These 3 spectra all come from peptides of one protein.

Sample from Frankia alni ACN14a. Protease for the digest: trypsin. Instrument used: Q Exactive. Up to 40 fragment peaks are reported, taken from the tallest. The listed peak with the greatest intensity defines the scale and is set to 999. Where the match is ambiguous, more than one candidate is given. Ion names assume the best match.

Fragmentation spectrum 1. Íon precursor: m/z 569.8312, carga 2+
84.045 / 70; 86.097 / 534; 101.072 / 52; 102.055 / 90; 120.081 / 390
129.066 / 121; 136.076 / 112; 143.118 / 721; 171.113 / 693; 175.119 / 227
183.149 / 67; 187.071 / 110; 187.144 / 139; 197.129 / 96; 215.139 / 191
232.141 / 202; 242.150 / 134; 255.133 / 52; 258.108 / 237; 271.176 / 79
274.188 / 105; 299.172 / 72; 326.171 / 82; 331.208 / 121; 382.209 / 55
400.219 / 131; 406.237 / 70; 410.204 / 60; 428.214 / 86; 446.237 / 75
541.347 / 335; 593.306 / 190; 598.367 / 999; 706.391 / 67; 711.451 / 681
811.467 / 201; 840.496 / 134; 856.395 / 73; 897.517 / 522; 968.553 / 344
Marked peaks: {"84.045": "Imm-E-H2O", "86.097": "Imm-L/I", "101.072": "internal AG-CO", "102.055": "Imm-E", "129.066": "internal AG", "143.118": "a(2)", "171.113": "b(2)", "175.119": "y(1)", "187.071": "internal GE", "242.150": "b(3)", "258.108": "internal AGE", "271.176": "a(4)", "274.188": "y(2)", "299.172": "b(4)", "331.208": "y(3)", "400.219": "a(5)", "410.204": "b(5)-H2O", "428.214": "b(5)", "541.347": "y(5)", "598.367": "y(6)", "711.451": "y(7)", "840.496": "y(8)", "897.517": "y(9)", "968.553": "y(10)"}
Leading candidate: GLAGELGPLGVR
Match confidence: almost certain
Other candidates: none in contention
Probable co-eluting peptide: FIHGDTGQFLFVDGR, 3+, precursor 570.29. Ions: y(2) 232.141, y(4) 446.237, y(5) 593.306, y(6) 706.391, b(8) 856.395

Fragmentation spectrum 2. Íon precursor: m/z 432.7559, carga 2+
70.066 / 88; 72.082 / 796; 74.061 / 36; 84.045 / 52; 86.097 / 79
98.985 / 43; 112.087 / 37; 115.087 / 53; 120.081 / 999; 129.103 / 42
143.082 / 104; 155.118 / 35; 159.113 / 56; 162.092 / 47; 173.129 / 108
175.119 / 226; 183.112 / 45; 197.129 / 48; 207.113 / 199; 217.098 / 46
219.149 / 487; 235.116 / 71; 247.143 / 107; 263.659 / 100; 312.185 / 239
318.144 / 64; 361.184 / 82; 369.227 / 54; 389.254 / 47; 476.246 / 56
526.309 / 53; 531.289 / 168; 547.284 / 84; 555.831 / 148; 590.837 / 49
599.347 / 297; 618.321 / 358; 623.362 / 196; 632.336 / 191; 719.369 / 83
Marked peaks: {"70.066": "Imm-P", "72.082": "Imm-V", "74.061": "Imm-T", "86.097": "Imm-L/I", "112.087": "Imm-R-NH3", "115.087": "a(2)", "143.082": "b(2)", "175.119": "y(1)", "263.659": "y(4) 2+", "312.185": "y(5) 2+", "389.254": "y(3)", "526.309": "y(4)", "623.362": "y(5)"}
Leading candidate: AAVPHLTR
Match confidence: almost certain
Other candidates: none in contention
Probable co-eluting peptide: FSTVAGER, 2+, precursor 433.72. Ions: y(3) 361.184, y(5) 531.289, y(6) 632.336, y(7) 719.369

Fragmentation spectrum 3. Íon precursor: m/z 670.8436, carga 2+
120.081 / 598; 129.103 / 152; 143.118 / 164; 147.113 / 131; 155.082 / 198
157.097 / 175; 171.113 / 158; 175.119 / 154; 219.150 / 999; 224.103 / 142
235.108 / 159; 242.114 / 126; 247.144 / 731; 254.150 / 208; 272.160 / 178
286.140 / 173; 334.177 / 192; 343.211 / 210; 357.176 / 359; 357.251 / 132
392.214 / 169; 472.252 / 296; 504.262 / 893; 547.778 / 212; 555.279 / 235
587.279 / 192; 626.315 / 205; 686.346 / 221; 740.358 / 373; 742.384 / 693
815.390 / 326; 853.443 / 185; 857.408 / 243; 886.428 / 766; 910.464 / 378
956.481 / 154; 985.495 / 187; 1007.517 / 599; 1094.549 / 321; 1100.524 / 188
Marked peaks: {"120.081": "Imm-F", "129.103": "y(1)-H2O", "143.118": "internal GL-CO", "147.113": "y(1)", "155.082": "internal PG", "171.113": "internal GL", "219.150": "a(2)", "224.103": "internal SPG-H2O", "235.108": "internal FS", "242.114": "internal SPG", "247.144": "b(2)", "334.177": "b(3)", "392.214": "y(4)", "504.262": "y(10) 2+", "547.778": "y(11) 2+", "555.279": "y(5)", "626.315": "y(6)", "740.358": "y(7)", "853.443": "y(8)", "910.464": "y(9)", "1007.517": "y(10)", "1094.549": "y(11)"}
Leading candidate: VFSPGLNAYGSTK
Match confidence: almost certain
Other candidates: none in contention

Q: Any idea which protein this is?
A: Oxidoreductase short-chain dehydrogenase/reductase (FRAAL5293, Q0RF25).

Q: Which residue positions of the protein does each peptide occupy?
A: AAVPHLTR (156-163), VFSPGLNAYGSTK (181-193), GLAGELGPLGVR (202-213).

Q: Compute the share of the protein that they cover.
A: Out of 297 residues, 33; that is 11%.